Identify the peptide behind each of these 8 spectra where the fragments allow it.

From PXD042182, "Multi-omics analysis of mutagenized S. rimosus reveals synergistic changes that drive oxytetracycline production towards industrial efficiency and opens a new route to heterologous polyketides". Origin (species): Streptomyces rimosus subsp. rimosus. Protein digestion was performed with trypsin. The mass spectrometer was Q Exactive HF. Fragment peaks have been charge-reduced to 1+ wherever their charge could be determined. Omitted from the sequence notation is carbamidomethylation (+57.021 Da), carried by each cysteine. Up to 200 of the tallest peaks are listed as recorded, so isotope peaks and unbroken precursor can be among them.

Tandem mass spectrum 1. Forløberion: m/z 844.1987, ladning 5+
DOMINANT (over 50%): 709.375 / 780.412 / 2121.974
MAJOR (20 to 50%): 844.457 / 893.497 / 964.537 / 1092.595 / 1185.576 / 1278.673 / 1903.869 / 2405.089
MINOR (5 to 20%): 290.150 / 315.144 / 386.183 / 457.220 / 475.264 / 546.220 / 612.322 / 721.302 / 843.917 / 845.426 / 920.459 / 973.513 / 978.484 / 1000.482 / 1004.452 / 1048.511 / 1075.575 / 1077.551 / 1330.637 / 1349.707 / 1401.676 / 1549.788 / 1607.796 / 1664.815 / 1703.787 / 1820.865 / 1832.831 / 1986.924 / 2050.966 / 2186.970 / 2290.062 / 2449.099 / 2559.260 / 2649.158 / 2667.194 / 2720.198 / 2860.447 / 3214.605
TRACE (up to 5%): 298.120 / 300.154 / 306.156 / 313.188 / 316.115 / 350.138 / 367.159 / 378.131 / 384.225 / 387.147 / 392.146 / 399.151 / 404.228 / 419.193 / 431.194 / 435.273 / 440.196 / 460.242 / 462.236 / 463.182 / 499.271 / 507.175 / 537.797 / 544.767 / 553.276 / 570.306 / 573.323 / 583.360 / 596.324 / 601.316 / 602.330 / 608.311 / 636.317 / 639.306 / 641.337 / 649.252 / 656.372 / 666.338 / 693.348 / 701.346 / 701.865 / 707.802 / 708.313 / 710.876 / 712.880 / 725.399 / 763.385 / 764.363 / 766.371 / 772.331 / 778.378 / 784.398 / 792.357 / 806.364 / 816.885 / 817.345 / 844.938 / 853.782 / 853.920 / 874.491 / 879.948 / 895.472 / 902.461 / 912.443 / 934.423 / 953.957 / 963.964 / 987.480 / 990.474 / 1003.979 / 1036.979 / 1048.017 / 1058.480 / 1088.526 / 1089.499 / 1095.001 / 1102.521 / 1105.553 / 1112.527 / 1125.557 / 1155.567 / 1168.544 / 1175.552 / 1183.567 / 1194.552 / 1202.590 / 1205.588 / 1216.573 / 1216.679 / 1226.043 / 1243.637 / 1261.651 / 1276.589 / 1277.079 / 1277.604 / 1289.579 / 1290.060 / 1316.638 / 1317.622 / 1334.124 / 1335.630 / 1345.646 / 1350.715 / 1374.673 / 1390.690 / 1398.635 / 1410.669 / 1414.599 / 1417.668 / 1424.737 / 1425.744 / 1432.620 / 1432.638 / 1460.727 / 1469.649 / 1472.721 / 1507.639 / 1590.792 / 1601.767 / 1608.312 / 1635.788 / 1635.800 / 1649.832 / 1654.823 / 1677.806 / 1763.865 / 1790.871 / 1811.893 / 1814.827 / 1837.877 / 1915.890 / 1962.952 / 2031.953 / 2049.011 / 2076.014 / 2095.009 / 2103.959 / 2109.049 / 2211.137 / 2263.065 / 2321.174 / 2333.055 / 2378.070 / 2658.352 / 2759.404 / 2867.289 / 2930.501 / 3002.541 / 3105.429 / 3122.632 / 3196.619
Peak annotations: 290.150 [b3+]; 306.156 [internal-APH]; 313.188 [internal-LQA]; 315.144 [internal-WQ]; 316.115 [internal-DEA]; 378.131 [internal-DFD]; 384.225 [internal-QAIA]; 386.183 [internal-AWQ]; 392.146 [internal-FDE]; 399.151 [internal-DPAD]; 404.228 [y3+]; 419.193 [b4+]; 431.194 [internal-PADF]; 457.220 [internal-AAWQ]; 463.182 [internal-FDEA]; 475.264 [y4+]; 499.271 [internal-WLQA]; 507.175 [internal-DFDE]; 537.797 [y10-H2O++]; 546.220 [internal-PADFD]; 596.324 [internal-PWLQA]; 612.322 [y5+]; 701.346 [b12++]; 701.865 [y13-H2O++]; 709.375 [y6+]; 710.876 [y13++]; 721.302 [internal-PHANWD]; 763.385 [y7-NH3+]; 780.412 [y7+]; 806.364 [b7+]; 853.920 [b15++]; 893.497 [y8+]; 963.964 [y17++]; 964.537 [y9+]; 990.474 [y18-H2O++]; 1003.979 [b17++]; 1048.017 [y19++]; 1048.511 [y19++ isotope]; 1075.575 [y10-NH3+]; 1089.499 [b9+]; 1092.595 [y10+]; 1202.590 [b10+]; 1261.651 [y11-NH3+]; 1276.589 [b22++]; 1277.079 [b22++ isotope]; 1278.673 [y11+]; 1330.637 [b11+]; 1349.707 [y12+]; 1350.715 [y12+ isotope]; 1401.676 [b12+]; 1469.649 [b26++]; 1549.788 [y14+]; 1607.796 [a14+]; 1635.800 [b14+]; 1664.815 [y15+]; 1811.893 [y16+]; 1820.865 [b16+]; 2095.009 [y19+]; 2103.959 [b18-H2O+]; 2121.974 [b18+]; 2290.062 [b20+]; 2405.089 [b21+]; 2649.158 [b23-H2O+]; 2667.194 [b23+]; 2867.289 [b25+]
Top hit: AFAEACRPWLQAPHANWDPADFDEAAWQAIAPHAQTR via the M+1 peak
Match confidence: 0.99
Organism: Streptomyces rimosus
Precursor neutral mass: 4215.957 Da (M+1 peak)

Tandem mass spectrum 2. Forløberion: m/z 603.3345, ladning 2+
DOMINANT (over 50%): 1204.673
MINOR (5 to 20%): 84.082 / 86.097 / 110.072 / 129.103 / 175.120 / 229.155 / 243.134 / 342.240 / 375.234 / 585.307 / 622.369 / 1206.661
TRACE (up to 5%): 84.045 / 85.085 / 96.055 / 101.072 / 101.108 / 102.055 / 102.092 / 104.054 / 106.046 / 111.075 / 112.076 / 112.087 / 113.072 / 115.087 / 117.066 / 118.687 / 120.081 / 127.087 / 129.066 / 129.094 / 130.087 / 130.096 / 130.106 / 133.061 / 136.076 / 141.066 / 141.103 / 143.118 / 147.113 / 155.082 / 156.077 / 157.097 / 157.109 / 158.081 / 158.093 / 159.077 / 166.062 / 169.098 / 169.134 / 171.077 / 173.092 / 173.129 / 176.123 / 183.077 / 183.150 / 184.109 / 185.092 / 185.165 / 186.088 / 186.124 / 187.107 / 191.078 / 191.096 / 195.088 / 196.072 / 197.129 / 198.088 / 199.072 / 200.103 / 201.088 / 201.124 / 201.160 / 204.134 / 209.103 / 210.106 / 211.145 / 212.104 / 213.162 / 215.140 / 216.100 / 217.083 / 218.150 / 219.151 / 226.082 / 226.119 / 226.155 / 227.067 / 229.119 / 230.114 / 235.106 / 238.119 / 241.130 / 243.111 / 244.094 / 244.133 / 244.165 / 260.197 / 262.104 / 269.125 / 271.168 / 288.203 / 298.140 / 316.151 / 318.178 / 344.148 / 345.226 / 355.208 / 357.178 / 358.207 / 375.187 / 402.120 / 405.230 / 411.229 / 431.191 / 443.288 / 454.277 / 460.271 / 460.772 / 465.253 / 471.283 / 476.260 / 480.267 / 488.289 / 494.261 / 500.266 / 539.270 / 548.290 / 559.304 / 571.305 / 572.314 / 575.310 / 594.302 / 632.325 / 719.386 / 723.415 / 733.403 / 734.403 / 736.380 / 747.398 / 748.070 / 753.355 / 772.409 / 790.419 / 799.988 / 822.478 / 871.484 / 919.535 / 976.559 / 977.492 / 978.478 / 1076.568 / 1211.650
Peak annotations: 84.082 [imm. K-NH3]; 85.085 [imm. K-NH3 isotope]; 101.072 [a2+]; 101.108 [imm. K]; 110.072 [imm. H]; 111.075 [imm. H isotope]; 129.066 [b2+]; 129.103 [y1-H2O+]; 130.087 [y1-NH3+]; 130.106 [y1-H2O+ isotope]; 147.113 [y1+]; 201.124 [y2-NH3+]; 212.104 [b3-H2O+]; 218.150 [y2+]; 219.151 [y2+ isotope]; 230.114 [b3+]; 269.125 [b4-H2O+]; 355.208 [y3+]; 454.277 [y4+]; 460.271 [y9++]; 480.267 [y10-NH3++]; 559.304 [y12-NH3++]; 622.369 [y6+]; 723.415 [y7+]; 822.478 [y8+]; 919.535 [y9+]; 976.559 [y10+]
Top hit: AGTGPVTPAVHAK
Match confidence: 0.90
Organism: Streptomyces rimosus
Precursor neutral mass: 1204.654 Da

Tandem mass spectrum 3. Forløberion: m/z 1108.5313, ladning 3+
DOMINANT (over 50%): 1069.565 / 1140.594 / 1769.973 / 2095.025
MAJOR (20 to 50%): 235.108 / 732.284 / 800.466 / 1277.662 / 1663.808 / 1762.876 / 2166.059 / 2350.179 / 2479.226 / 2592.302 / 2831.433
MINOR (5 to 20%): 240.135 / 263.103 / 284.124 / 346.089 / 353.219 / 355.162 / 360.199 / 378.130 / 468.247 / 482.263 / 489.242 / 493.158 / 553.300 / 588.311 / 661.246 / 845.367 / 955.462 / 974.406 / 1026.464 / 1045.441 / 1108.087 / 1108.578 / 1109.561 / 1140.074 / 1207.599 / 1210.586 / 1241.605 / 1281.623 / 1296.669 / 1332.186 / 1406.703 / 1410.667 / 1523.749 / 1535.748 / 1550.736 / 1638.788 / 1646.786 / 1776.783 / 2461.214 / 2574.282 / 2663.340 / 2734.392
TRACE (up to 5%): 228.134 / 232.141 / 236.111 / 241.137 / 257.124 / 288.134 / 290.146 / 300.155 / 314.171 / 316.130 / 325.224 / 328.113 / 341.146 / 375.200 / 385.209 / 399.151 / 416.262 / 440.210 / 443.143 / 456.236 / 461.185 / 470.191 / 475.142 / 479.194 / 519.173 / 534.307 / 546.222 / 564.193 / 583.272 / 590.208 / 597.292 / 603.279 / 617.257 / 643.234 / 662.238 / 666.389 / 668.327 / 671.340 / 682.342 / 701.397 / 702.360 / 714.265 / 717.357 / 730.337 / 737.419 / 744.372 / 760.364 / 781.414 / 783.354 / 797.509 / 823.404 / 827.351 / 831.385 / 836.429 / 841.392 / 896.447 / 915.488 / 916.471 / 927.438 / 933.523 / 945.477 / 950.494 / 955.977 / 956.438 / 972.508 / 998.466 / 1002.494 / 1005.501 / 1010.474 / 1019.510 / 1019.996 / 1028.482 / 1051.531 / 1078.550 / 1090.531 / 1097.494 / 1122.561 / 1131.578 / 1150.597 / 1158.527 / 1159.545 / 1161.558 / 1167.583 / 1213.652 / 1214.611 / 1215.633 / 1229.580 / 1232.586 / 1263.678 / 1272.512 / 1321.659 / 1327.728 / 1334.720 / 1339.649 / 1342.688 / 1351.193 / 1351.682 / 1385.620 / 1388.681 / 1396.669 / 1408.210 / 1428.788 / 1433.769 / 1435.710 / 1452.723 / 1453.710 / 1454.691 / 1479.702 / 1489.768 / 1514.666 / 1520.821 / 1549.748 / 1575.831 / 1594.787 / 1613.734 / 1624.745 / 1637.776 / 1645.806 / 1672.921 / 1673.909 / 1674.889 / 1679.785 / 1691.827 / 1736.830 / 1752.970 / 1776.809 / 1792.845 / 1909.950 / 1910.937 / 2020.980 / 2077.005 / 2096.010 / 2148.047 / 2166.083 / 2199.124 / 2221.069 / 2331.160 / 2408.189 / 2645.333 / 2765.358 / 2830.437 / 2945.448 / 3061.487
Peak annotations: 228.134 [internal-VQ]; 232.141 [y2+]; 235.108 [a2+]; 236.111 [a2+ isotope]; 240.135 [internal-PAA]; 241.137 [internal-PAA isotope]; 257.124 [internal-AGQ]; 263.103 [b2+]; 284.124 [internal-DPA]; 314.171 [internal-ALE]; 328.113 [internal-DDP]; 341.146 [internal-APGD]; 353.219 [internal-PAAL]; 355.162 [internal-DPAA]; 360.199 [y3+]; 378.130 [b3+]; 385.209 [internal-AALE]; 399.151 [internal-DDPA]; 475.142 [b4-H2O+]; 482.263 [internal-PAALE]; 489.242 [y4+]; 493.158 [b4+]; 553.300 [internal-PAALEA]; 588.311 [y5+]; 590.208 [b5+]; 643.234 [b6-H2O+]; 661.246 [b6+]; 701.397 [y6+]; 732.284 [b7+]; 800.466 [y7+]; 823.404 [y15-H2O++]; 827.351 [b8-H2O+]; 845.367 [b8+]; 915.488 [y8+]; 972.508 [y9+]; 974.406 [b9+]; 1019.510 [y18++]; 1045.441 [b10+]; 1069.565 [y10+]; 1140.074 [y21++]; 1140.594 [y11+]; 1158.527 [b11+]; 1229.580 [b12+]; 1277.662 [y12+]; 1296.669 [y24++]; 1332.186 [y25++]; 1388.681 [y13-H2O+]; 1406.703 [y13+]; 1535.748 [y14+]; 1645.806 [y15-H2O+]; 1646.786 [y15-NH3+]; 1663.808 [y15+]; 1762.876 [y16+]; 1909.950 [y17+]; 2020.980 [y18-NH3+]; 2077.005 [y19-H2O+]; 2095.025 [y19+]; 2148.047 [y20-H2O+]; 2166.059 [y20+]; 2350.179 [y22+]; 2461.214 [y23-H2O+]; 2479.226 [y23+]; 2574.282 [y24-H2O+]; 2592.302 [y24+]; 2645.333 [y25-H2O+]; 2663.340 [y25+]; 2734.392 [y26+]; 2831.433 [y27+]; 3061.487 [y29+]
Top hit: DFDDPAALEALAGQFVQEEHAPGDVLVEQGR
Match confidence: 0.95
Organism: Streptomyces rimosus
Precursor neutral mass: 3322.572 Da

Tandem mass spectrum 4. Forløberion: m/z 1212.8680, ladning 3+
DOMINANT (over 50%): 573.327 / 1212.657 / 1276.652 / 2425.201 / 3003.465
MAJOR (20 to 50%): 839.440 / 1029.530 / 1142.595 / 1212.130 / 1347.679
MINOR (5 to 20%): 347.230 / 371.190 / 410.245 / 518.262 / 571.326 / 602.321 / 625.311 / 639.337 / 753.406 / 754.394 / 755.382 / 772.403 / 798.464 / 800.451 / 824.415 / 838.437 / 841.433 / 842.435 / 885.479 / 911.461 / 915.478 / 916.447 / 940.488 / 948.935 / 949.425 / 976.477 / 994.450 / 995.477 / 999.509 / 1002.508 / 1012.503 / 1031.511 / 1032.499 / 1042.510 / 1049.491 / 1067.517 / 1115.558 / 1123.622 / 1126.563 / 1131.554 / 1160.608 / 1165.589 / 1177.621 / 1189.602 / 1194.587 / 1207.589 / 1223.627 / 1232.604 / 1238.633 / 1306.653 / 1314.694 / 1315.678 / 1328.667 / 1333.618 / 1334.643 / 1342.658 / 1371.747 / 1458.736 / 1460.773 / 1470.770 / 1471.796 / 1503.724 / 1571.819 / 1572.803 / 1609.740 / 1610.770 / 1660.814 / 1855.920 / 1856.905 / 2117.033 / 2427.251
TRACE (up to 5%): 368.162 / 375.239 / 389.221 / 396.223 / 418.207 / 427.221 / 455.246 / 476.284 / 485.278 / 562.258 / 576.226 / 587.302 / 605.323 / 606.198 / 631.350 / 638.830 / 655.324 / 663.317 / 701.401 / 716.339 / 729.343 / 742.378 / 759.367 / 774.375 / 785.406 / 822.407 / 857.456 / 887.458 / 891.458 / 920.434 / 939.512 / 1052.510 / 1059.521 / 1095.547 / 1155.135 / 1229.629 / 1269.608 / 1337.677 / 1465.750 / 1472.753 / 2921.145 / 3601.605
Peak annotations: 375.239 [y3+]; 476.284 [y4+]; 605.323 [y5+]; 822.407 [y7-NH3+]; 839.440 [y7+]; 1002.508 [y8+]; 1131.554 [y9+]; 1232.604 [y10+]; 1609.740 [y13+]
Top hit: N[Deamidated]EATDETGTTVTFWADGDIFETTEYSFETLSR via the M+2 peak
Match confidence: 0.50
Lower-ranked matches: NEATDETGTTVTFWADGDIFETTEYSFETLSR via the M+3 peak (prob. 0.10)
Precursor neutral mass: 3635.582 Da (M+2 peak)

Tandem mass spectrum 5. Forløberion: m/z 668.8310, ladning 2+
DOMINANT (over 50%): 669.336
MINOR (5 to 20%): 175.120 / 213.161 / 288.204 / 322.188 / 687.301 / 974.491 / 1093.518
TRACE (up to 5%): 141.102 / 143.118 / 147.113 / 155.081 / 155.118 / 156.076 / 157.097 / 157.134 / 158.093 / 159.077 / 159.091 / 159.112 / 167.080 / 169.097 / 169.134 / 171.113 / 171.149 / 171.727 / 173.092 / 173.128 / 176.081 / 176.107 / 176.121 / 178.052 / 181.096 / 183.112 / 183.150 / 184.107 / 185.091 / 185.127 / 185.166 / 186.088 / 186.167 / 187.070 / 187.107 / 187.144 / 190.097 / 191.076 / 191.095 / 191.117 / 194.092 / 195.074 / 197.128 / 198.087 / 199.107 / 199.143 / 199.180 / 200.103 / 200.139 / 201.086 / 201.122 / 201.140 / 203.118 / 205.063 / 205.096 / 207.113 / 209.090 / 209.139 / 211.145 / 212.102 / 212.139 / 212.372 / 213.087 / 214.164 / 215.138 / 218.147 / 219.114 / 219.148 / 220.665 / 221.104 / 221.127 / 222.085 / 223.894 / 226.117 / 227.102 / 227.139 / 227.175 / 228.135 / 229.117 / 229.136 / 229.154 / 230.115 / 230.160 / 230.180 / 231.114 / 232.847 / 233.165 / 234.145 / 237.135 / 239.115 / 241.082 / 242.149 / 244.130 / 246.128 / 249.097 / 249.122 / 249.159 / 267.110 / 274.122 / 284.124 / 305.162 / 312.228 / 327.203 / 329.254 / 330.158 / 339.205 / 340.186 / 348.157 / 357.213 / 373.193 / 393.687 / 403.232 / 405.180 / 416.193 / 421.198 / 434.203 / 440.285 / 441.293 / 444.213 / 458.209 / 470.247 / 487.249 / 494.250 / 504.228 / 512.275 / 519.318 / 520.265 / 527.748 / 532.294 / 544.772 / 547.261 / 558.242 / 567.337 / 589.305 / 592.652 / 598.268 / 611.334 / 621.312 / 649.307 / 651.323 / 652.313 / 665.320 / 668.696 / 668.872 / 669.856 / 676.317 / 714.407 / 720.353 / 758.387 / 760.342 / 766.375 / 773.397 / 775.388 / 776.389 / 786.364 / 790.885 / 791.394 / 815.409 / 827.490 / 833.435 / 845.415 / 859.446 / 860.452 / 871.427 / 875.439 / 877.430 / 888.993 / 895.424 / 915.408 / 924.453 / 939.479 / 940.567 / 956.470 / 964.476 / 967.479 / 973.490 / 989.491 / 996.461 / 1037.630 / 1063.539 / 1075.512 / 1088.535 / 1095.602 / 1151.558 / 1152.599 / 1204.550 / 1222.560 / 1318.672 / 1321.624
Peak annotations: 147.113 [y1+]; 187.107 [y2-NH3+]; 246.128 [a2+]; 274.122 [b2+]; 373.193 [b3+]; 487.249 [y5-NH3+]; 504.228 [b4+]; 720.353 [y7+]; 833.435 [y8+]; 964.476 [y9+]; 1063.539 [y10+]
Top hit: CLVMLTDSVNGK
Match confidence: 0.35
Precursor neutral mass: 1335.647 Da

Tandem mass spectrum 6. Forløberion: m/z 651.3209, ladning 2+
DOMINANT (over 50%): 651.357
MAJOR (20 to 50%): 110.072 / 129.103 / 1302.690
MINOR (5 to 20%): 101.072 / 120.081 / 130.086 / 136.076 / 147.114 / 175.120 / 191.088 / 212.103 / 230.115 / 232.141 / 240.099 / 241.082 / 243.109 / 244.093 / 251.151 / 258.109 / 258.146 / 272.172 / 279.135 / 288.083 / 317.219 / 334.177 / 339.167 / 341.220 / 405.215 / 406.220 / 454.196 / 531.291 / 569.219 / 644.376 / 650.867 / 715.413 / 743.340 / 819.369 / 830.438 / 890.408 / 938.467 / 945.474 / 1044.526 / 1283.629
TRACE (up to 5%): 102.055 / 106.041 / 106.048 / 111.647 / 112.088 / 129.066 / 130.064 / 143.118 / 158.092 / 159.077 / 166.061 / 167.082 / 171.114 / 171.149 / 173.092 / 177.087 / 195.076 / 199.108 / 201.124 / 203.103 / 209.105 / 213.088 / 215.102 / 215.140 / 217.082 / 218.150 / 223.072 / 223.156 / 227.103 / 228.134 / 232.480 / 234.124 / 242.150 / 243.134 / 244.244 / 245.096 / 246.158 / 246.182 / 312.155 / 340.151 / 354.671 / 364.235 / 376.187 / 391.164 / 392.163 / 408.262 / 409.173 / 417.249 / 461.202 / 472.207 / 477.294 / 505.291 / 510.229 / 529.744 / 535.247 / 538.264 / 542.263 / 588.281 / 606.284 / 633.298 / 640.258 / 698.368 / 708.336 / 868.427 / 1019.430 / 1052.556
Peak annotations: 101.072 [a1+]; 102.055 [imm. E]; 129.103 [y1-H2O+]; 130.086 [y1-NH3+]; 147.114 [y1+]; 201.124 [y2-NH3+]; 218.150 [y2+]; 230.115 [a2+]; 240.099 [b2-H2O+]; 241.082 [b2-NH3+]; 258.109 [b2+]; 339.167 [b3-H2O+]; 340.151 [b3-NH3+]; 417.249 [y4+]; 454.196 [b4-H2O+]; 472.207 [b4+]; 531.291 [y5+]; 569.219 [b5-H2O+]; 640.258 [b6-H2O+]; 644.376 [y6+]; 715.413 [y7+]; 830.438 [y8+]; 945.474 [y9+]; 1044.526 [y10+]
Top hit: QEVDN[Deamidated]ALNQAAK
Match confidence: 0.99
Organism: Streptomyces rimosus
Precursor neutral mass: 1300.627 Da

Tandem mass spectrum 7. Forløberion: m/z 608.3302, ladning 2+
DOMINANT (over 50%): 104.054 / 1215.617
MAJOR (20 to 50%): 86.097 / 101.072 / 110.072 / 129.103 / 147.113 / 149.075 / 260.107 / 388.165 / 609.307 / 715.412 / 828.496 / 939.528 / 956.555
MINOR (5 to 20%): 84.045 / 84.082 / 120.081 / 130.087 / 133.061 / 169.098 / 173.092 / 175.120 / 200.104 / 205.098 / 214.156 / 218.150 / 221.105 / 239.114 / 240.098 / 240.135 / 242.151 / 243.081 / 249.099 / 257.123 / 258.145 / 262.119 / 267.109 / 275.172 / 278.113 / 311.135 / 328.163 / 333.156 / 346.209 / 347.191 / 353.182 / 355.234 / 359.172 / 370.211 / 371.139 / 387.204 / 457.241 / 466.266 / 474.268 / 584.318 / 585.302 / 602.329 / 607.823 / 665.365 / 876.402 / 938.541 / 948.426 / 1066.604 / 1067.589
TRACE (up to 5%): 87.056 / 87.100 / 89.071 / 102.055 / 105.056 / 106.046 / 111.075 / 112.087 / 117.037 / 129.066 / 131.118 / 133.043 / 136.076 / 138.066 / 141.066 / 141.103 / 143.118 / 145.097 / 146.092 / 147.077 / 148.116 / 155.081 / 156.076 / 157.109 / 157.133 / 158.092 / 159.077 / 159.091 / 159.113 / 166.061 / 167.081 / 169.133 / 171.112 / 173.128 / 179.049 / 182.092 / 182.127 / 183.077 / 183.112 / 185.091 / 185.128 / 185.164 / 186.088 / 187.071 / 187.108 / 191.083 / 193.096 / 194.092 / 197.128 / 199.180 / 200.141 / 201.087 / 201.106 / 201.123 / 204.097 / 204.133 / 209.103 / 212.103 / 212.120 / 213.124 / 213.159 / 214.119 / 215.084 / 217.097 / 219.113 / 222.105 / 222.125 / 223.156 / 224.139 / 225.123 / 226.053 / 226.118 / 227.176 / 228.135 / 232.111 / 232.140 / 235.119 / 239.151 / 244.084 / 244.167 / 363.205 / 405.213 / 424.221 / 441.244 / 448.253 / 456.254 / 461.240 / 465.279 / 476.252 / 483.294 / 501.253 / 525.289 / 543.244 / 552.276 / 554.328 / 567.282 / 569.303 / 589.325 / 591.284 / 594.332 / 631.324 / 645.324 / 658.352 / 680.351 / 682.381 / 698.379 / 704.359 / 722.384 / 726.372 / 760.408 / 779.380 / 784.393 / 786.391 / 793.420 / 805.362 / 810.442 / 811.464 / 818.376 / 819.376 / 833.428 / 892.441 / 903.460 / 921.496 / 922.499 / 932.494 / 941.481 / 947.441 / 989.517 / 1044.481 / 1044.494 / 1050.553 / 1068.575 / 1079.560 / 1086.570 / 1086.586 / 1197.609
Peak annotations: 84.082 [imm. K-NH3]; 86.097 [imm. L/I]; 87.100 [imm. L/I isotope]; 110.072 [imm. H]; 111.075 [imm. H isotope]; 112.087 [imm. R-NH3]; 129.103 [y1-H2O+]; 130.087 [y1-NH3+]; 136.076 [imm. Y]; 147.113 [y1+]; 148.116 [y1+ isotope]; 200.141 [y2-H2O+]; 201.123 [y2-NH3+]; 218.150 [y2+]; 221.105 [b2-H2O+]; 239.114 [b2+]; 258.145 [y3-NH3+]; 275.172 [y3+]; 594.332 [y5+]; 665.365 [y6+]; 760.408 [b7-NH3+]; 922.499 [b8-H2O+]; 1050.553 [b10-H2O+]
Top hit: THPTLARYGAK via the M+1 peak
Match confidence: 0.40
Precursor neutral mass: 1214.646 Da (M+1 peak)

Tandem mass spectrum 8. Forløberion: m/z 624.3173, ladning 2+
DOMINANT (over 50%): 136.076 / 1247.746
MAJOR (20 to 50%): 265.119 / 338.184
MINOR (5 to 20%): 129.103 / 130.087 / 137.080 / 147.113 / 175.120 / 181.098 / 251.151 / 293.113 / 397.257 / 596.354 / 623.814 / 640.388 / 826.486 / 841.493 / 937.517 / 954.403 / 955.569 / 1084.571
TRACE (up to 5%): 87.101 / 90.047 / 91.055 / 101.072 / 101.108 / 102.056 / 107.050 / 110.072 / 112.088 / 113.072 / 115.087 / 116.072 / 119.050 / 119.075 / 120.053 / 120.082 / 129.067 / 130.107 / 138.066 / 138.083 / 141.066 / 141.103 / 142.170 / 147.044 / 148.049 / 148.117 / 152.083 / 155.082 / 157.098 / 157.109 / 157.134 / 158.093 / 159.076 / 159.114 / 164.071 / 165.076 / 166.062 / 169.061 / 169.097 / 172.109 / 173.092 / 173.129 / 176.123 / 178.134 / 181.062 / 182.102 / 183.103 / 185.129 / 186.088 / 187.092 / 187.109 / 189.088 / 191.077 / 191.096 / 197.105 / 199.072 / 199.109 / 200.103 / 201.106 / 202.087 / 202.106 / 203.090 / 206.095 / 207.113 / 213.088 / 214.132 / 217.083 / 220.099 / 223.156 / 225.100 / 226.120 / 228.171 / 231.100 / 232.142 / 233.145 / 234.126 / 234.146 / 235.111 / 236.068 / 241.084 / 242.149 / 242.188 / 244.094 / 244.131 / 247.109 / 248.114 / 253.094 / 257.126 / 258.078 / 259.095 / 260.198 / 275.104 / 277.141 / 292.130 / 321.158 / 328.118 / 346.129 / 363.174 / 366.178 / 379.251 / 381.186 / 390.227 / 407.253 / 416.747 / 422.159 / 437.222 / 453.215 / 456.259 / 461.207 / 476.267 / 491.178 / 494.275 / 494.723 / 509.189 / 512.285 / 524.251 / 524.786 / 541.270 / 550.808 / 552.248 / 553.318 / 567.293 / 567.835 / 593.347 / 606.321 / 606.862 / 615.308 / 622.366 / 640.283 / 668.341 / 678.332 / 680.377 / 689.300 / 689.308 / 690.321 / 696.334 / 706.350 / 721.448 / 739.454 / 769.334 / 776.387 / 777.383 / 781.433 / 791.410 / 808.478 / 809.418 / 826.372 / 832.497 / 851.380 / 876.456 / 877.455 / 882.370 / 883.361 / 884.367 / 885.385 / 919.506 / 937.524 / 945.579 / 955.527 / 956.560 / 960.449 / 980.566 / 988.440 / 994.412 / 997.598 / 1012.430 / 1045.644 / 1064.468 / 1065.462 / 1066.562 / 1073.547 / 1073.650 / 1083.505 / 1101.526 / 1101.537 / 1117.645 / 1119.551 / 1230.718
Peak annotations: 101.108 [imm. K]; 102.056 [imm. E]; 110.072 [imm. H]; 129.103 [y1-H2O+]; 130.087 [y1-NH3+]; 130.107 [y1-H2O+ isotope]; 136.076 [imm. Y]; 137.080 [imm. Y isotope]; 138.083 [imm. Y 2nd isotope]; 147.113 [y1+]; 148.117 [y1+ isotope]; 159.114 [internal-SV-CO]; 169.097 [internal-SV-H2O]; 187.109 [internal-SV]; 189.088 [internal-ES-CO]; 199.072 [internal-ES-H2O]; 217.083 [internal-ES]; 223.156 [internal-HL-CO]; 225.100 [internal-DH-CO]; 228.171 [internal-VK]; 231.100 [internal-EE-CO]; 241.084 [internal-EE-H2O]; 242.188 [y2-H2O+]; 244.131 [internal-KD]; 251.151 [internal-HL]; 253.094 [internal-DH]; 259.095 [internal-EE]; 260.198 [y2+]; 265.119 [a2+]; 275.104 [b2-H2O+]; 293.113 [b2+]; 366.178 [internal-DHL]; 397.257 [y3+]; 422.159 [b3+]; 491.178 [b4-H2O+]; 494.275 [y4-H2O+]; 494.723 [b8++]; 509.189 [b4+]; 512.285 [y4+]; 615.308 [parent-H2O++]; 622.366 [y5-H2O+]; 640.388 [y5+]; 721.448 [y6-H2O+]; 739.454 [y6+]; 808.478 [y7-H2O+]; 826.486 [y7+]; 851.380 [b7+]; 937.517 [y8-H2O+]; 955.527 [y8+]; 960.449 [a8+]; 988.440 [b8+]; 1066.562 [y9-H2O+]; 1083.505 [b9-H2O+]; 1084.571 [y9+]; 1101.526 [b9+]
Top hit: YEESVKDHLK
Match confidence: 0.99
Organism: Streptomyces rimosus
Precursor neutral mass: 1246.620 Da